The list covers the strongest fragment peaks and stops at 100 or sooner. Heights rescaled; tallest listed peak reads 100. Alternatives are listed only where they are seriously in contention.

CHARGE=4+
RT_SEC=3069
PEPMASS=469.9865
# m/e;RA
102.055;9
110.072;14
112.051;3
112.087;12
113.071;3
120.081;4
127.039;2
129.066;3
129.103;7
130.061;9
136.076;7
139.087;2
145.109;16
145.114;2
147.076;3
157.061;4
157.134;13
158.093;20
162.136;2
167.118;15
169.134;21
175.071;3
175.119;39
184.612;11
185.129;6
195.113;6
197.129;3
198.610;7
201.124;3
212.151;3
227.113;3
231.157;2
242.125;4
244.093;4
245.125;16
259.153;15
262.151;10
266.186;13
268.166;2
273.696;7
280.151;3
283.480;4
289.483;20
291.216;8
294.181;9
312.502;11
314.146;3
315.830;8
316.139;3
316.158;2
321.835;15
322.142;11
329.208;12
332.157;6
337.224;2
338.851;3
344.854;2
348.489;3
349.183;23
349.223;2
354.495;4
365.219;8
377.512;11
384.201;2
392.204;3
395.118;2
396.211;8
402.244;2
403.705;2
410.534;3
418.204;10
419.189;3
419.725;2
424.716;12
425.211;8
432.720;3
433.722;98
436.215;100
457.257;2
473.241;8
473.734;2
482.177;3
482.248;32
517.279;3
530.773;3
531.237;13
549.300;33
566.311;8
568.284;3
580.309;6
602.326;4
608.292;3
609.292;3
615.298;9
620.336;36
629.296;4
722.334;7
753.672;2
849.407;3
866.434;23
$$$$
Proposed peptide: (itraq4)-NHSGSRT(ph)PPVALSSSR
Match probability: 0.80
Alternatives: (itraq4)-NHS(ph)GSRTPPVALSSSR (confidence 0.10); (itraq4)-NHSGS(ph)RTPPVALSSSR (confidence 0.05)
These differ only in where the modification sits.
Taxon: Mus musculus
Interpreted peaks (best match):
- 436.215: y_4
- 433.722: b_7-H3PO4 2+
- 175.119: y_1
- 620.336: y_6
- 549.300: y_5
- 482.248: b_8-H3PO4 2+
- 866.434: b_7-H3PO4
- 349.183: y_3
- 169.134: internal-PV-CO
- 158.093: y_1-NH3
- 145.109: cleaved tag
- 245.125: y_2-NH3
- 259.153: b_1
- 167.118: internal-PP-CO
- 110.072: imm H
- 157.134: internal-AL-CO
- 531.237: b_8 2+
- 112.087: imm R-NH3
- 322.142: b_7 3+
- 418.204: y_4-H2O
- 262.151: y_2
- 294.181: internal-PPV
- 396.211: b_2
- 365.219: internal-PPVA
- 198.610: b_2 2+
- 580.309: b_10-H3PO4 2+
- 195.113: internal-PP
- 332.157: y_3-NH3
- 185.129: internal-AL
- 602.326: y_6-H2O
- 242.125: b_3 2+
- 157.061: internal-SS-H2O
- 354.495: b_8 3+
- 629.296: b_10 2+
- 201.124: internal-LS
- 530.773: b_9-H3PO4 2+
- 609.292: b_5-H2O
- 197.129: internal-PV
- 175.071: internal-SS
- 419.189: y_4-NH3
- 147.076: internal-SS-CO
- 482.177: internal-GSRT(ph)
- 392.204: b_6 2+
- 231.157: a_1
- 268.166: internal-PVA
- 457.257: y_9 2+

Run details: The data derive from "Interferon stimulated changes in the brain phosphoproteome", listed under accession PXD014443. organism=Mus musculus. Recorded for this sample: material: primary astrocytes; extract: singly phosphorylated peptides; fraction: 2. The enzyme used for digestion was trypsin. Acquired on Q Exactive.